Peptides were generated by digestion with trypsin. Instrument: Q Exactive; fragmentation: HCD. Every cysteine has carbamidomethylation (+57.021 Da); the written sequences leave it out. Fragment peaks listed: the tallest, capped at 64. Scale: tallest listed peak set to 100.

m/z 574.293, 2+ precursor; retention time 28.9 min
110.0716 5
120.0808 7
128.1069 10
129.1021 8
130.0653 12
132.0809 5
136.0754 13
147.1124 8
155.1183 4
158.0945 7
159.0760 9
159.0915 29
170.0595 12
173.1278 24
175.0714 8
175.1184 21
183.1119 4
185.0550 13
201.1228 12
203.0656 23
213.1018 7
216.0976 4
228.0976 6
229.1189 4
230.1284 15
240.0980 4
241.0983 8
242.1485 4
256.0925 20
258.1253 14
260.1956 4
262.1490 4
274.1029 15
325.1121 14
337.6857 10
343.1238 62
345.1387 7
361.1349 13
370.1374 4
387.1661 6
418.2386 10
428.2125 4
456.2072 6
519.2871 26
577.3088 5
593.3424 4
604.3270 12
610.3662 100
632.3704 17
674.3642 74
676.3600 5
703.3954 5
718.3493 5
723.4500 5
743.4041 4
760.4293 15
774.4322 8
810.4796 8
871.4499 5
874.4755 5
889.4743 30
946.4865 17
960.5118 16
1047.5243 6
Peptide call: N[Deamidated]SASIPAAM[Oxidation]LR
Match confidence: 99%
Monoisotopic mass: 1146.5703 Da; Matched intensity: 47%; Bonds covered: 6 of 10; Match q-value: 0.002; Residues whose order the peaks leave open: N1-S2, A7-L10
Ion assignments: y1-NH3 (158.0945), a2 (175.0714), y1 (175.1184), b2-H2O (185.0550), b2 (203.0656), b3-H2O (256.0925), b3 (274.1029), y6++ (337.6857), b4-H2O (343.1238), b4 (361.1349), int PAAM[Oxidation] (387.1661), b5-H2O (456.2072), y5 (577.3088), y6-CH4SO (610.3662), y6 (674.3642), y7-CH4SO (723.4500), y8-CH4SO (810.4796), y8 (874.4755)